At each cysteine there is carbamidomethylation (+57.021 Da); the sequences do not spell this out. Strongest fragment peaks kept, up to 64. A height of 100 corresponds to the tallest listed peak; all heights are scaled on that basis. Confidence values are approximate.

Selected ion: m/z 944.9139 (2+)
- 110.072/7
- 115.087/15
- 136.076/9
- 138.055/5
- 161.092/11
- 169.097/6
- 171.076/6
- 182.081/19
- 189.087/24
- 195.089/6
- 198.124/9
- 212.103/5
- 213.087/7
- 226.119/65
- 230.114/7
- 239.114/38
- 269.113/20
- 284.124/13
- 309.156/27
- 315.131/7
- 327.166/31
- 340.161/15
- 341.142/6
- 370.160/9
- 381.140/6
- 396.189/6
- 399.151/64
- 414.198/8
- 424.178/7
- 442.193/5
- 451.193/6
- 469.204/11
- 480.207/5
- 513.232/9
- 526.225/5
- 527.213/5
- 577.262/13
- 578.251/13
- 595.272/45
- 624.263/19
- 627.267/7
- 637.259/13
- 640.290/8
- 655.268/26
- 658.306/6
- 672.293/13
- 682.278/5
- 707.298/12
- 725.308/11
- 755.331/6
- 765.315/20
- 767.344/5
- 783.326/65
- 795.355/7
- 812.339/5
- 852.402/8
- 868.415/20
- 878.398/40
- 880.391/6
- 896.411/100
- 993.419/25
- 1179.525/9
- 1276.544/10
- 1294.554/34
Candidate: THTEGEQLPADDPQTSY (near certain)
PTMs: none | Molecular formula: C79H117N21O33 | Theoretical neutral mass: 1887.8123 Da | Share of listed intensity explained: 85% | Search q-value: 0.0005 | Peptide ends: one end was not made by the enzyme
Matched peaks:
- 110.072/7 "H immonium"
- 115.087/15 "?"
- 136.076/9 "Y immonium"
- 138.055/5 "?"
- 161.092/11 "int TS-CO"
- 169.097/6 "int PA"
- 171.076/6 "int TS-H2O"
- 182.081/19 "y1+"
- 189.087/24 "int TS"
- 195.089/6 "?"
- 198.124/9 "int PQ-CO"
- 212.103/5 "int QT-H2O"
- 213.087/7 "int DP"
- 226.119/65 "int PQ"
- 230.114/7 "int QT"
- 239.114/38 "b2+"
- 269.113/20 "y2+"
- 284.124/13 "int PAD"
- 309.156/27 "int PQT-H2O"
- 315.131/7 "int GEQ"
- 327.166/31 "int PQT"
- 340.161/15 "b3+"
- 341.142/6 "?"
- 370.160/9 "y3+"
- 381.140/6 "?"
- 396.189/6 "?"
- 399.151/64 "int PADD"
- 414.198/8 "int PQTS"
- 424.178/7 "?"
- 442.193/5 "int DPQT"
- 451.193/6 "b4-H2O+"
- 469.204/11 "b4+"
- 480.207/5 "y4-H2O+"
- 513.232/9 "?"
- 526.225/5 "b5+"
- 527.213/5 "?"
- 577.262/13 "y5-H2O+"
- 578.251/13 "y5-NH3+"
- 595.272/45 "y5+"
- 624.263/19 "int PADDPQ"
- 627.267/7 "?"
- 637.259/13 "b6-H2O+"
- 640.290/8 "?"
- 655.268/26 "b6+"
- 658.306/6 "?"
- 672.293/13 "?"
- 682.278/5 "?"
- 707.298/12 "?"
- 725.308/11 "?"
- 755.331/6 "a7+"
- 765.315/20 "b7-H2O+"
- 767.344/5 "?"
- 783.326/65 "b7+"
- 795.355/7 "?"
- 812.339/5 "?"
- 852.402/8 "?"
- 868.415/20 "a8+"
- 878.398/40 "b8-H2O+"
- 880.391/6 "?"
- 896.411/100 "b8+"
- 993.419/25 "y9+"
- 1179.525/9 "b11+"
- 1276.544/10 "b12-H2O+"
- 1294.554/34 "b12+"

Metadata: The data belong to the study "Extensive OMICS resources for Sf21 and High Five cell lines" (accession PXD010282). The study's record names Spodoptera frugiperda and Trichoplusia ni. Sample conditions: strain: Sf21; material: cells; extract: tryptic peptides, high pH reversed-phase prefractionated; method: MaxQuant Andromeda peak list, HCD FTMS. Digestion was done with trypsin. Fragment peaks have been charge-reduced to 1+ wherever their charge could be determined.